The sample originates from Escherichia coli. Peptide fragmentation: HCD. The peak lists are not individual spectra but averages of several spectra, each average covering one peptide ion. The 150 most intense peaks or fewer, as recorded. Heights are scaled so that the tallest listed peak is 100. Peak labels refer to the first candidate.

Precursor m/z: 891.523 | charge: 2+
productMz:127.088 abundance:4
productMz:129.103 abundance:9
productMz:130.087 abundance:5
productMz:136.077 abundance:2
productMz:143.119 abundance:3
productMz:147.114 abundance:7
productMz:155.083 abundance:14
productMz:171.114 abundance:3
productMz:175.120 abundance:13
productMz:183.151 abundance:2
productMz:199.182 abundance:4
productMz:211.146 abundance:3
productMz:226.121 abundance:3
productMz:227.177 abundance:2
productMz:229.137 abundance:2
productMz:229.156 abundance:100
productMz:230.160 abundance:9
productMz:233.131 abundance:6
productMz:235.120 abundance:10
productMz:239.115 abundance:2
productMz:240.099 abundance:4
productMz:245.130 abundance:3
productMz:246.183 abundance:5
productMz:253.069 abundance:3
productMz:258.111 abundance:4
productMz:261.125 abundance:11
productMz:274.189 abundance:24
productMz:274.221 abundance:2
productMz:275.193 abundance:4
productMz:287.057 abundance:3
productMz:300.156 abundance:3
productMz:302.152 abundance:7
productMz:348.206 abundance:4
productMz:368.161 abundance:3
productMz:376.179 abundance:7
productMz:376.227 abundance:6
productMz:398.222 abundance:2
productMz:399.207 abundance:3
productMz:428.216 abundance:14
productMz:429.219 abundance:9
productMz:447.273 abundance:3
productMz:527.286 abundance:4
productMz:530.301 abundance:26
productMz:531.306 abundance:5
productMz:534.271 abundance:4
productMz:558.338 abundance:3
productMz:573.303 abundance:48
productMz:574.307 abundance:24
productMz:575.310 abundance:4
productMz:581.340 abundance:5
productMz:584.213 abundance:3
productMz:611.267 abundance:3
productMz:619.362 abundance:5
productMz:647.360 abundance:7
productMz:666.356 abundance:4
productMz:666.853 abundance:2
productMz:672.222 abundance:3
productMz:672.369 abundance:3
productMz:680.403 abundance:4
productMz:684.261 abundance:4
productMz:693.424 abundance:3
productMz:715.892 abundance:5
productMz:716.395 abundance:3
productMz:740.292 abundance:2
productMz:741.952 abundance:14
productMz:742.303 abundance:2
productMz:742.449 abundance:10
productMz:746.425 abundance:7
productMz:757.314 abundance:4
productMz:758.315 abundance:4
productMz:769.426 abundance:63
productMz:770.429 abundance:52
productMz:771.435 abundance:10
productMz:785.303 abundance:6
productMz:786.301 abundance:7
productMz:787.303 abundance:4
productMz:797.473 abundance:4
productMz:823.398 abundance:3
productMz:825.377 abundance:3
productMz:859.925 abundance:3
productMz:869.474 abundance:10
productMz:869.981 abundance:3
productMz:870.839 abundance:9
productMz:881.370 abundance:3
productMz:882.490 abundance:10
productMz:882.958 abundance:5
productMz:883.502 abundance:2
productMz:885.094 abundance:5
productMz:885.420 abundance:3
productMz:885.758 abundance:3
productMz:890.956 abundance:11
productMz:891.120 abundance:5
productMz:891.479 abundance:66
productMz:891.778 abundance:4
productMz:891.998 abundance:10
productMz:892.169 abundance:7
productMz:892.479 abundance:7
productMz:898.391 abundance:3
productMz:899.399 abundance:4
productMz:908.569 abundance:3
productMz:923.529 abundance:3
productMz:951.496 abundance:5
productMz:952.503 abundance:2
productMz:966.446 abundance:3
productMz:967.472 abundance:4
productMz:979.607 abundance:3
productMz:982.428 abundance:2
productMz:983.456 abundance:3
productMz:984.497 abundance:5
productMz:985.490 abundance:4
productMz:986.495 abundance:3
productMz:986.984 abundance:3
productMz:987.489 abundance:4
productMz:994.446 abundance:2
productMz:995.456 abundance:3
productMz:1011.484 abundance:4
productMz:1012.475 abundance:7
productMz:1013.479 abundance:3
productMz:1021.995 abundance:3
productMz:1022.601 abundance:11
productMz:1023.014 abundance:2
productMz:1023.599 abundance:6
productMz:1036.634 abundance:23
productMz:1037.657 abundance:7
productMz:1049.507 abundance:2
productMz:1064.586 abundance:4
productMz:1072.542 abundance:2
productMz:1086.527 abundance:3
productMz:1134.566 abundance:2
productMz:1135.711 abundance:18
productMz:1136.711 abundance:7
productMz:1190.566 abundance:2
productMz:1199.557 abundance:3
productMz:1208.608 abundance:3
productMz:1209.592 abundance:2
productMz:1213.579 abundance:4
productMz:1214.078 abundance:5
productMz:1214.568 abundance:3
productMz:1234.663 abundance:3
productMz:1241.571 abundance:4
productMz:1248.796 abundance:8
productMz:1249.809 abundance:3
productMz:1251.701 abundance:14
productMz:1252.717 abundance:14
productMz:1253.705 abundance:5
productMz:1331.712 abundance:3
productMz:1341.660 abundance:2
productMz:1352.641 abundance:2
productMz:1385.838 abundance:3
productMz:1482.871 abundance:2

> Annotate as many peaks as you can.
175.120 = y1, 274.189 = y2, 908.569 = y8, 979.607 = y9, 1036.634 = y10, 1135.711 = y11, 1248.796 = y12, 1385.838 = y13, 693.424 = y13++, 1482.871 = y14, 741.952 = y14++, 171.114 = b2, 300.156 = b3, 534.271 = b5, 647.360 = b6, 746.425 = b7, 797.473 = y15-H2O++, 143.119 = a2, 619.362 = a6, 348.206 = internal-PHL, 447.273 = internal-PHLV, 275.193 = y2 M+1, 742.449 = y14++ M+1, 1136.711 = y11 M+1, 1249.809 = y12 M+1

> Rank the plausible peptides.
  GIEPHLVGATILHAVVR, near certain, 99%

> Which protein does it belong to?
Formamidopyrimidine-DNA glycosylase (mutM, P05523), residues 13 to 29.